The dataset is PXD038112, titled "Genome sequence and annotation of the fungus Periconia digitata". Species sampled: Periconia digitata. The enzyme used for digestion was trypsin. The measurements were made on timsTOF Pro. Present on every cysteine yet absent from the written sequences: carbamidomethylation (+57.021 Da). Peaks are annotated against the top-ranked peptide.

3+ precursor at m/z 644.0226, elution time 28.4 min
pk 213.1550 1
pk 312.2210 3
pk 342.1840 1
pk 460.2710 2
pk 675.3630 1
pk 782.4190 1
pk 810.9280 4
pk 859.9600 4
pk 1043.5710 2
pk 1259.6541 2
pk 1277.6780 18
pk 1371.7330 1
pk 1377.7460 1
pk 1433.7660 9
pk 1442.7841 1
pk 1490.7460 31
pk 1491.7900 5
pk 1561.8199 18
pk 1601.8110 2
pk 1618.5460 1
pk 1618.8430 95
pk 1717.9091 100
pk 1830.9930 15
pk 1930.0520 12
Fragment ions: b2 at 213.1550 | y4 at 460.2710 | y9 at 1043.5710 | y11-H2O at 1259.6541 | y11 at 1277.6780 | y13 at 1433.7660 | y15 at 1561.8199 | y16-NH3 at 1601.8110 | y16 at 1618.8430 | y17 at 1717.9091 | y18 at 1830.9930 | precursor at 1930.0520
Leading candidate: VLVGAGGVPHQQLVDLAEK 90%
PTMs: none
Calculated mass: 1929.0684 Da
Precursor mass error: -11.6 ppm
Intensity explained: 83%
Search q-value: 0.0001
Observed mass: 1929.046 Da
Order not shown by the fragments: A5-G6, G7-V8, P9-H10, Q11-D15, L16-K19